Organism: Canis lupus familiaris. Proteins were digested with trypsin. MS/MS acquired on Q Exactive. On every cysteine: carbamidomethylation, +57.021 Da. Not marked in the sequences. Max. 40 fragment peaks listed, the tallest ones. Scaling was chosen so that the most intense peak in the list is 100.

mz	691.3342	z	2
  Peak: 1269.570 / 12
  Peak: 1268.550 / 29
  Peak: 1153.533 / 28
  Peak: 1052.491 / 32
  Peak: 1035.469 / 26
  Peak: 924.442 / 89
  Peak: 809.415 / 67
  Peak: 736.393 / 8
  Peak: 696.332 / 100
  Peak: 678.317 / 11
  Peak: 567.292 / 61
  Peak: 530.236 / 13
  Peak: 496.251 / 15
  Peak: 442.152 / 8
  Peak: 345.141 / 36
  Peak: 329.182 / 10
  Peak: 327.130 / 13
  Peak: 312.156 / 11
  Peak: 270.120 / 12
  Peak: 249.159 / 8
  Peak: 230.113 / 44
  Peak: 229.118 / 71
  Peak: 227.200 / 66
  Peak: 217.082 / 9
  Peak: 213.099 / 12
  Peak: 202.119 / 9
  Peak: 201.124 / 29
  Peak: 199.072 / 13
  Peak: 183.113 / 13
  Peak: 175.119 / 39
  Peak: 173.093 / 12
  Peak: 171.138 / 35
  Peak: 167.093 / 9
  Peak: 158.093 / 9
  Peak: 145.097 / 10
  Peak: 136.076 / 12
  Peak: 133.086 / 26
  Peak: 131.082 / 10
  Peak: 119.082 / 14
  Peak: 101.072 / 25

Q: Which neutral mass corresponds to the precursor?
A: The m/z less the proton mass (1.00728), all multiplied by 2, is 1380.654 Da.

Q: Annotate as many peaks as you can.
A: 175.119 y1+, 496.251 y4+, 567.292 y5+, 696.332 y6+, 809.415 y7+, 924.442 y8+, 1052.491 y9+, 229.118 b2+, 158.093 y1-NH3+, 678.317 y6-H2O+, 1035.469 y9-NH3+, 312.156 b3-H2O+, 201.124 a2+, 199.072 DT-H2O internal, 202.119 TQ-CO internal, 217.082 DT internal, 230.113 TQ internal, 327.130 DTQ-H2O internal, 345.141 DTQ internal, 101.072 imm(Q)

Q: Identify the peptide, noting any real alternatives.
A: IDTQDIEASSFR
Confidence: very high, 99%

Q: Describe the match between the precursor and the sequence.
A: From the calculated m/z, 691.3333, an error of +1.2 ppm follows.

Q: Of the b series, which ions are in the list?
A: b2.